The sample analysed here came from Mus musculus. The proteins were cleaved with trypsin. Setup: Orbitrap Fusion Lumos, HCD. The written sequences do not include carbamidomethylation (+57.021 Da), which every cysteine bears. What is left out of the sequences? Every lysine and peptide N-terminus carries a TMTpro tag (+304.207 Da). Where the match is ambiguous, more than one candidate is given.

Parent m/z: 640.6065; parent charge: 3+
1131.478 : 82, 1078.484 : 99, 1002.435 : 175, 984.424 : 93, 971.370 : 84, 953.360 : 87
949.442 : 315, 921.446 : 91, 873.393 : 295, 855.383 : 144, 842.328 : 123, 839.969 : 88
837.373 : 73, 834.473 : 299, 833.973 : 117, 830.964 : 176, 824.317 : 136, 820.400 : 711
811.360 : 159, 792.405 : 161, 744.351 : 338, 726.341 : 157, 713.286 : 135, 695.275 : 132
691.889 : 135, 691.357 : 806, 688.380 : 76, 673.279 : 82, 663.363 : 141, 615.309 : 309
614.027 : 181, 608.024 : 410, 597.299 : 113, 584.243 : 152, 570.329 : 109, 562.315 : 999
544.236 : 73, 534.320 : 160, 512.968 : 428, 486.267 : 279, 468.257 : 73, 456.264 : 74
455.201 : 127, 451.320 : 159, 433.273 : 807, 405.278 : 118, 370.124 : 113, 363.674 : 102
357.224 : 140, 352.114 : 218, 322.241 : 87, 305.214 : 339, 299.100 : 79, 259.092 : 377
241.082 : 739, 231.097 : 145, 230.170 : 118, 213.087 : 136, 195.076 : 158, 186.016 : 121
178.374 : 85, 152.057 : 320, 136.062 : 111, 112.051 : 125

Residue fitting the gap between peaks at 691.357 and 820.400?
The difference is 129.043, which corresponds to glutamate (E), residue mass 129.043.

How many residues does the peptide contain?
Residues: 12.

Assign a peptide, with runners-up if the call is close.
QEEEEEEEERLS(ph) (prob. 99%)

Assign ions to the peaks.
562.315: b2; 433.273: b1; 691.357: b3; 241.082: int(EE-H2O); 820.400: b4; 259.092: int(EE); 305.214: cleaved tag; 744.351: y6-H3PO4; 949.442: b5; 615.309: y5-H3PO4; 873.393: y7-H3PO4; 486.267: y4-H3PO4; 1002.435: y8-H3PO4; 792.405: a4; 534.320: a2; 811.360: b10++; 584.243: y4; 231.097: int(EE-CO); 663.363: a3; 357.224: y3-H3PO4; 824.317: y6-H2O; 713.286: y5; 695.275: y5-H2O; 455.201: y3; 842.328: y6; 186.016: y1; 405.278: a1; 1078.484: b6; 921.446: a5; 953.360: y7-H2O; 971.370: y7; 1131.478: y9-H3PO4; 299.100: y2; 544.236: int(EEER)